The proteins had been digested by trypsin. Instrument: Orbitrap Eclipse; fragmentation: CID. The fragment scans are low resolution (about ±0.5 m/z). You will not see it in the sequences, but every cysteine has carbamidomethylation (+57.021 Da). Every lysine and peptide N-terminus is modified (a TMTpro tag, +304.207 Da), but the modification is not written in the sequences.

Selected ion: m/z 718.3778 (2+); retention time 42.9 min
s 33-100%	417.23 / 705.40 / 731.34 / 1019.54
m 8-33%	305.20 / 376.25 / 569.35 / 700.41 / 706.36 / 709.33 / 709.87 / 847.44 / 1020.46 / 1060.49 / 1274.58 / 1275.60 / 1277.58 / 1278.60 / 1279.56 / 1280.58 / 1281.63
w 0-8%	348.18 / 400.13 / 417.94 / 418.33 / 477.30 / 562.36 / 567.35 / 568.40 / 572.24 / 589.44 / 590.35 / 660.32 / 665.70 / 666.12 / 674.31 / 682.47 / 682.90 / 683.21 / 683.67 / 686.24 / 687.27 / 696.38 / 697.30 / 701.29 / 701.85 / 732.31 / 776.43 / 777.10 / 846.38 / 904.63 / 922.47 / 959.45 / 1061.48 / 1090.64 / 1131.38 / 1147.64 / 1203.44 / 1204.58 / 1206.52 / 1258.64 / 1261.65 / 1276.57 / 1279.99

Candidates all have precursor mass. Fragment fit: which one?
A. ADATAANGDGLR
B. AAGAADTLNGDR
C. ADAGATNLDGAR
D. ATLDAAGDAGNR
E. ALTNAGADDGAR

Best fit: D

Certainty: very high
What each peak is: y4 at 417.23 | y7 +AGD at 660.32 | y8 +A at 731.34 | y9 +D at 846.38 | y10 +L at 959.45 | y11 +T at 1060.49 | b1 +A at 376.25 | b2 +T at 477.30 | b3 +L at 590.35 | b4 +D at 705.40 | b5 +A at 776.43 | b6 +A at 847.44 | b7 +G at 904.63 | b8 +D at 1019.54 | b9 +A at 1090.64 | b10 +G at 1147.64 | b11 +N at 1261.65 | y4-NH3 at 400.13 | a1 at 348.18 | a3 at 562.36 | prec-H2O 2+ at 709.33 | b4 M+1 at 706.36 | y8 M+1 at 732.31 | b8 M+1 at 1020.46 | y11 M+1 at 1061.48